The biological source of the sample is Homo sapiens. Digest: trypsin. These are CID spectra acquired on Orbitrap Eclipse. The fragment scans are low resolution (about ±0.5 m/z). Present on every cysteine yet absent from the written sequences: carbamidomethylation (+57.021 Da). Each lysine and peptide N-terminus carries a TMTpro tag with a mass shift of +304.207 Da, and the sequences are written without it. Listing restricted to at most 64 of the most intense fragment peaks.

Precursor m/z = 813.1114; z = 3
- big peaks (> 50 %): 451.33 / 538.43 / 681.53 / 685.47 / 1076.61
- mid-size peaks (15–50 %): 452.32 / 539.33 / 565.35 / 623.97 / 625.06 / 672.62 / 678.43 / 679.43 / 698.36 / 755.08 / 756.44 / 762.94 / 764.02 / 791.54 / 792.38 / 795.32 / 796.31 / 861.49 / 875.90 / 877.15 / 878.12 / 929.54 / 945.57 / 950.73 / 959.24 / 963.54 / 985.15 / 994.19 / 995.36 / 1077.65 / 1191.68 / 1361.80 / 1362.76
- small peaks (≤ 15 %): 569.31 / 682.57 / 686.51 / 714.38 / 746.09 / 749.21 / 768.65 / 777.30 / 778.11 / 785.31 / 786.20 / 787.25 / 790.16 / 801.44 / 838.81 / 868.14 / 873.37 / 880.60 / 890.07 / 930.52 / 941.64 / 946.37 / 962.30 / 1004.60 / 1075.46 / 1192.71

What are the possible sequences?
FLILGDIDGLM(ox)DEFSK [99%]

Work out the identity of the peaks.
451.33 (y1) | 538.43 (y2) | 539.33 (y2 isotope) | 565.35 (b2) | 623.97 (y8^2+) | 625.06 (b9^2+) | 678.43 (b3) | 679.43 (b3 isotope) | 681.53 (y9^2+ or b10^2+) | 685.47 (y3) | 686.51 (y3 isotope) | 746.09 (b11-18^2+) | 755.08 (b11^2+) | 791.54 (b4) | 795.32 (y11^2+) | 868.14 (b13-18^2+) | 877.15 (b13^2+) | 880.60 (y13^2+) | 929.54 (y5) | 930.52 (y5 isotope) | 941.64 (b14-18^2+) | 945.57 (b6-18) | 950.73 (b14^2+) | 963.54 (b6) | 994.19 (b15^2+) | 1076.61 (y6 or b7) | 1191.68 (b8) | 1192.71 (b8 isotope) | 1361.80 (b10) | 1362.76 (b10 isotope)

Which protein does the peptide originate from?
Nuclear pore complex protein Nup107 (NUP107, P57740), residues 518 to 533.

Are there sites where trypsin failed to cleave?
No, none.

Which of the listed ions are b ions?
b2, b3, b4, b6, b8, b9, b10, b11, b13, b14 and b15.

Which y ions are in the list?
y1, y2, y3, y5, y8, y11 and y13.